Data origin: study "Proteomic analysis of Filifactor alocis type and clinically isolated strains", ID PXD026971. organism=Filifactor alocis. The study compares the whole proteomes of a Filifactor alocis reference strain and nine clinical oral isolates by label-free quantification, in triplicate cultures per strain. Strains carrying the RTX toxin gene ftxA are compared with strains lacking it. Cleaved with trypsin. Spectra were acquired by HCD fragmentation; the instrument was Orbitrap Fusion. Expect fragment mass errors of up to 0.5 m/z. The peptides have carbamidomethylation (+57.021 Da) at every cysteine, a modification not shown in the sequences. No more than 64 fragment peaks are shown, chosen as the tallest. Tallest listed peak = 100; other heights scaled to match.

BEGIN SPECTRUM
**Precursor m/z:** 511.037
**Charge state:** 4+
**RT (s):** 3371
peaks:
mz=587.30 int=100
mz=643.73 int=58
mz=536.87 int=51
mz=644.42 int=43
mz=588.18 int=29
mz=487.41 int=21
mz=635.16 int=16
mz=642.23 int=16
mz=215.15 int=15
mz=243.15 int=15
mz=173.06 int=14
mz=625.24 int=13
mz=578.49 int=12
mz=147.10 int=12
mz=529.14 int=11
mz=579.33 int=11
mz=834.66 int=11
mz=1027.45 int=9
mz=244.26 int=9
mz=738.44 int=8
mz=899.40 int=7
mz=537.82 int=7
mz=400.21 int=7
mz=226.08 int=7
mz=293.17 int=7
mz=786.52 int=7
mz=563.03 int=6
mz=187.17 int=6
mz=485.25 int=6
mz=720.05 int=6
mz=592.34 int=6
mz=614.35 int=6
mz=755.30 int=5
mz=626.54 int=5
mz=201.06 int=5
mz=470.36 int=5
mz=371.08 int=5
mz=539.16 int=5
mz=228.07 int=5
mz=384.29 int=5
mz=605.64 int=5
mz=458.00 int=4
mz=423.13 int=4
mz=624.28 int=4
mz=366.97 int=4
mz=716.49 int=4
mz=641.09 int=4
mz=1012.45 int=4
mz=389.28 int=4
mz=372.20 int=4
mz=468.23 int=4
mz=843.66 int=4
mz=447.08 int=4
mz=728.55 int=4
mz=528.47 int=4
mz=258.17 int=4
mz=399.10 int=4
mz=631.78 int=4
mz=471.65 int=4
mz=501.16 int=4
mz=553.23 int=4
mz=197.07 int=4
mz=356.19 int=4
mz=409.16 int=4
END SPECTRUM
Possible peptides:
1. IEINDGILTVTRPTENKK	confident
Intensity explained: 57%
Backbone bonds with an ion: 11 of 17
Neutral mass: 2040.119 Da
Order taken from the database: I1-E2, D5-G6, T11-R12, P13-E15, N16-K17
Fragment ions: 147.10 -> y1; 389.28 -> y3; 716.49 -> y6; 487.41 -> y8²⁺; 536.87 -> y9²⁺; 587.30 -> y10²⁺; 786.52 -> y14²⁺; 843.66 -> y15²⁺; 243.15 -> b2; 356.19 -> b3; 470.36 -> b4; 642.23 -> b6; 755.30 -> b7; 485.25 -> b9²⁺; 258.17 -> y2-NH3; 578.49 -> y10-H2O²⁺; 834.66 -> y15-H2O²⁺; 624.28 -> b6-H2O; 625.24 -> b6-NH3; 738.44 -> b7-NH3; 215.15 -> a2; 635.16 -> y11-H2O²⁺ or y11-NH3²⁺; 643.73 -> y11²⁺ or y17³⁺